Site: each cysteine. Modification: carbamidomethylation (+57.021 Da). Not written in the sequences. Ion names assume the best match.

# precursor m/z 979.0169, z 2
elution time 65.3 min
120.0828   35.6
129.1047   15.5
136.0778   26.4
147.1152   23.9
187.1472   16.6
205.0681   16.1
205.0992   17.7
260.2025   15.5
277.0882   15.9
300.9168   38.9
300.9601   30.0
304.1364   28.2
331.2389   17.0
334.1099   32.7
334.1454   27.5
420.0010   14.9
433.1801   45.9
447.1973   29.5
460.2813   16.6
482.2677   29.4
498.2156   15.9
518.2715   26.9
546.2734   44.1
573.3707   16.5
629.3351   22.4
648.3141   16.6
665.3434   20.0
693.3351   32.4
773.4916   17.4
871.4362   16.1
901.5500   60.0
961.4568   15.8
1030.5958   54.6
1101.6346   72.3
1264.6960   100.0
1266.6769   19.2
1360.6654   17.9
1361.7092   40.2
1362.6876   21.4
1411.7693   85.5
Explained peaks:
* 147.12 = y1
* 260.20 = y2
* 331.24 = y3
* 460.28 = y4
* 573.37 = y5
* 773.49 = y7
* 901.55 = y9
* 1030.60 = y10
* 1101.63 = y11
* 1264.70 = y12
* 1411.77 = y13
* 304.14 = b3
* 433.18 = b4
* 546.27 = b5
* 693.34 = b6
* 482.27 = b5-64
* 629.34 = b6-64
* 129.10 = a2
* 518.27 = a5
* 665.34 = a6
* 205.07 = internal GM[Oxidation]
* 277.09 = internal M[Oxidation]E
* 334.11 = internal GM[Oxidation]E
* 447.20 = internal GM[Oxidation]EL
* 120.08 = imm(F)
* 136.08 = imm(Y)
ID: VGM[Oxidation]ELFYAEGASLLEAIK
Assignment confidence: 0.99
Other contenders: none in contention
Mass error: +14.2 ppm
Intensity explained: 74%
Species: Brochothrix thermosphacta
Observed mass: 1956.019 Da

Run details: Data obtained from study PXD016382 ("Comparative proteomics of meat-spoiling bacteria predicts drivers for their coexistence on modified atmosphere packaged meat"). The sample: material: bacterial cells; medium: meat simulation medium; time: exponential growth phase. Proteolysis was carried out with trypsin. Data were collected with HCD fragmentation on Q Exactive HF-X.